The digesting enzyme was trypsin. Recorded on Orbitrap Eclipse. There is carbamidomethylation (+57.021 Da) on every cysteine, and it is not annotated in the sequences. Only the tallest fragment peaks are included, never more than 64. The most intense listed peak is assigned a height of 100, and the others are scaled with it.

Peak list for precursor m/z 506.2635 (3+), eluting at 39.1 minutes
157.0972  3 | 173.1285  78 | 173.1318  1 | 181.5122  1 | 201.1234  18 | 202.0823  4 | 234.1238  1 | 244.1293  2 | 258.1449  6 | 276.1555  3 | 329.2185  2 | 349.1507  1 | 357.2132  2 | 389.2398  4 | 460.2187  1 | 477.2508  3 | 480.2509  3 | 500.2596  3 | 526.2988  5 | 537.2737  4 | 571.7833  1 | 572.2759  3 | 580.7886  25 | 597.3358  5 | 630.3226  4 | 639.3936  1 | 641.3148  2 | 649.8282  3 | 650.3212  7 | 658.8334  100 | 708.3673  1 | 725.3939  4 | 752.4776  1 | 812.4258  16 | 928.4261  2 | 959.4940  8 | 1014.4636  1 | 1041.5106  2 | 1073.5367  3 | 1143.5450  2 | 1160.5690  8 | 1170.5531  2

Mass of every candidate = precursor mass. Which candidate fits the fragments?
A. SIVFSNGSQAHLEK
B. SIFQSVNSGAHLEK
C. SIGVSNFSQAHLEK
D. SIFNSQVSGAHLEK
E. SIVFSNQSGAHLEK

Candidate C.

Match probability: 0.99
Peak identities:
- int GV, 157.0972
- a2+, 173.1285
- b2+, 201.1234
- int SN, 202.0823
- int GVS, 244.1293
- b3+, 258.1449
- y2+, 276.1555
- a4+, 329.2185
- int SNF, 349.1507
- b4+, 357.2132
- y3+, 389.2398
- y13+++, 477.2508
- y8++, 480.2509
- precursor-H2O+++, 500.2596
- y4+, 526.2988
- y9++, 537.2737
- y10-H2O++, 571.7833
- y10-NH3++, 572.2759
- y10++, 580.7886
- y5+, 597.3358
- y11++, 630.3226
- y12-H2O++, 649.8282
- y12-NH3++, 650.3212
- y12++, 658.8334
- y6-NH3+, 708.3673
- y6+, 725.3939
- y7+, 812.4258
- y8+, 959.4940
- y9+, 1073.5367
- y10-NH3+, 1143.5450
- y10+, 1160.5690